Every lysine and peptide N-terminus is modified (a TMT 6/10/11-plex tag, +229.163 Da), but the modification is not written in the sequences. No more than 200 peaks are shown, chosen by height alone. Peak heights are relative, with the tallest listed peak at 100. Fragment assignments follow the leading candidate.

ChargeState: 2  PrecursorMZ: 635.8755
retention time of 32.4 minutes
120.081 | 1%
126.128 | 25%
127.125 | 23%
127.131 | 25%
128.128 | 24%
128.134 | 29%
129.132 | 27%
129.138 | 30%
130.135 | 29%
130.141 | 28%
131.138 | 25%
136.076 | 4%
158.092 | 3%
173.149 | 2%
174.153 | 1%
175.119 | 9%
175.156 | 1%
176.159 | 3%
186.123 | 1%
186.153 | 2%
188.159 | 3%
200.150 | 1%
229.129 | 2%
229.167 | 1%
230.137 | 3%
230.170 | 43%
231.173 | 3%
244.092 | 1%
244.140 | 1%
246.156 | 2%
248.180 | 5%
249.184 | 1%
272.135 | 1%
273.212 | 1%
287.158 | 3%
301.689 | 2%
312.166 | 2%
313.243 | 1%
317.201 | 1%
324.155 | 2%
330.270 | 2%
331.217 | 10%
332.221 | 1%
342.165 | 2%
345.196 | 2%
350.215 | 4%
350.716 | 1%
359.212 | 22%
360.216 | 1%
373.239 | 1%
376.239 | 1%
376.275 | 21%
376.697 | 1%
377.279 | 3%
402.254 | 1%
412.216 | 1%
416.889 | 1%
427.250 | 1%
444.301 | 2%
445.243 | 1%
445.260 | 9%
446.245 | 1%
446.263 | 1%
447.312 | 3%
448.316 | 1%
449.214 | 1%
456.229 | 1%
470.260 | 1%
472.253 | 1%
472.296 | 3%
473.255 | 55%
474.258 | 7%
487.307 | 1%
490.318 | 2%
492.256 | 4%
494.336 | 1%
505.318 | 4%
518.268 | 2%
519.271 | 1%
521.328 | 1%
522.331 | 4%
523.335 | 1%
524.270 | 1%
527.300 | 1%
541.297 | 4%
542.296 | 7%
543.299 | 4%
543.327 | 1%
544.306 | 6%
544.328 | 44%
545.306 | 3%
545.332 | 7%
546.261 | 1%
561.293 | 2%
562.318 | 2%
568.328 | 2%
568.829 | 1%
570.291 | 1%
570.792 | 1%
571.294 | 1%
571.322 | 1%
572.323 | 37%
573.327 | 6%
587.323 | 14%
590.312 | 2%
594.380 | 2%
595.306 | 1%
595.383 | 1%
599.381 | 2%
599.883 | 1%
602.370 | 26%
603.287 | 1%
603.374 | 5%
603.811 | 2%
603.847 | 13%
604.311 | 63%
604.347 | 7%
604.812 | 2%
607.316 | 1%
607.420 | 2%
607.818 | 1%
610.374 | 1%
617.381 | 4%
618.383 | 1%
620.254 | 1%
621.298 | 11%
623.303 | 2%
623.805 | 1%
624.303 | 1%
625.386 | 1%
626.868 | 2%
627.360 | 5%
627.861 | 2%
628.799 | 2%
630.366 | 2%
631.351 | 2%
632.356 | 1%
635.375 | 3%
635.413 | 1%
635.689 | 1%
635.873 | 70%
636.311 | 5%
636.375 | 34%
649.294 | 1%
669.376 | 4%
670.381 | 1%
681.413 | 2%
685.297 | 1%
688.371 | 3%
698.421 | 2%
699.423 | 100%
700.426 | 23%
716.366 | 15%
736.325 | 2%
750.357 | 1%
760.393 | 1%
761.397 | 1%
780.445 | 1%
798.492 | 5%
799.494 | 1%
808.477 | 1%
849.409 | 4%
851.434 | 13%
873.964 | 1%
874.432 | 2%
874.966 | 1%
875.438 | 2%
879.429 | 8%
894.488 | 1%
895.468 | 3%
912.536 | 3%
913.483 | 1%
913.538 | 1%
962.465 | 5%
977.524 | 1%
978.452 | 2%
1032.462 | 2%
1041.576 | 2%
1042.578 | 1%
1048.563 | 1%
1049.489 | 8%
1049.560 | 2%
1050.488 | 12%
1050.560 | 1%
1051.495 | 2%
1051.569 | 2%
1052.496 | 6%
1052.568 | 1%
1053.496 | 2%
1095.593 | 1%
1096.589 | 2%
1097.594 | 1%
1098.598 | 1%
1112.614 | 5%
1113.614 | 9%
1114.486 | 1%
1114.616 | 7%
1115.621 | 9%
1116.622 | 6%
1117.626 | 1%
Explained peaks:
mz,ion
376.275,y1 +K
505.318,y2 +E
602.370,y3 +P
699.423,y4 +P
350.215,y4 2+
798.492,y5 +V
912.536,y6 +N
359.212,b1 +E
473.255,b2 +N
572.323,b3 +V
669.376,b4 +P
895.468,b6 +PE
487.307,y2-H2O
681.413,y4-H2O
456.229,b2-NH3
331.217,a1
445.260,a2
544.328,a3
626.868,prec-H2O 2+
627.360,prec-NH3 2+
635.873,prec 2+
324.155,internal PPE
230.170,intact tag
126.128,tag reporter
127.125,tag reporter
127.131,tag reporter
128.128,tag reporter
128.134,tag reporter
129.132,tag reporter
129.138,tag reporter
130.135,tag reporter
130.141,tag reporter
131.138,tag reporter
231.173,intact tag iso1
332.221,a1 iso1
350.716,y4 2+ iso1
360.216,b1 iso1
377.279,y1 iso1
446.263,a2 iso1
474.258,b2 iso1
545.332,a3 iso1
573.327,b3 iso1
603.374,y3 iso1
627.861,prec-NH3 2+ iso1
636.375,prec 2+ iso1
670.381,b4 iso1
700.426,y4 iso1
799.494,y5 iso1
913.538,y6 iso1
Ranking:
  ENVPPEK: firm
Mods: only the fixed ones
Calculated mass: 1269.7334 Da
Explained intensity: 65%
Bonds covered: 6 of 6
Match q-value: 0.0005
Measured neutral mass: 1269.736 Da
Order not shown by the fragments: none

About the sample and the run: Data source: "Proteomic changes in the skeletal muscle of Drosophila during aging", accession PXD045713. Material from Drosophila melanogaster was analysed. The sample: run type: fraction series; strain: w1118; material: thorax (skeletal muscle), male; mixed conditions: age 1 week and 8 weeks; fraction: 1. Protease: trypsin. Fragmentation was carried out by HCD, with Orbitrap Fusion as the instrument.